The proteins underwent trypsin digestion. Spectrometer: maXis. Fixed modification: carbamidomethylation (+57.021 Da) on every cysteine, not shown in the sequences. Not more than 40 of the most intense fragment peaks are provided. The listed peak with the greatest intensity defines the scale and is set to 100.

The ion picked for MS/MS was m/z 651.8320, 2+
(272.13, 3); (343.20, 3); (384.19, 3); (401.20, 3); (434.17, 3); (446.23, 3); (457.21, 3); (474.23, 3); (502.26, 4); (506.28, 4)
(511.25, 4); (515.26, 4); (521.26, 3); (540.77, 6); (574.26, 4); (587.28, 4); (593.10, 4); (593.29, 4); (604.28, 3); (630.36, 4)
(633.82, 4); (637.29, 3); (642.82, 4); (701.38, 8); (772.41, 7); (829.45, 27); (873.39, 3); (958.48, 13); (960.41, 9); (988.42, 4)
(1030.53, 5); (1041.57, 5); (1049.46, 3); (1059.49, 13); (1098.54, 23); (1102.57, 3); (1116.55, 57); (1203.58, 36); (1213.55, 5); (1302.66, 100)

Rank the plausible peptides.
VSSAEGAAKEEPK (almost certain)

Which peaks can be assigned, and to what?
y5: 630.36
y6: 701.38
y7: 772.41
y8: 829.45
y9: 958.48
y10^2+: 515.26
y11: 1116.55
y12: 1203.58
b5: 474.23
b9^2+: 401.20
b11: 1059.49
y11-18: 1098.54
y12-18^2+: 593.29
b10-17^2+: 457.21
a5: 446.23
prec-18^2+: 642.82

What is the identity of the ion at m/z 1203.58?
At m/z 1203.58 the ion is y12, which denotes the last 12 residues (SSAEGAAKEEPK), charge 1+.

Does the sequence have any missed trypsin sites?
Missed cleavage count: 1; located after K9.

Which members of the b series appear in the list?
b5, b9 and b11.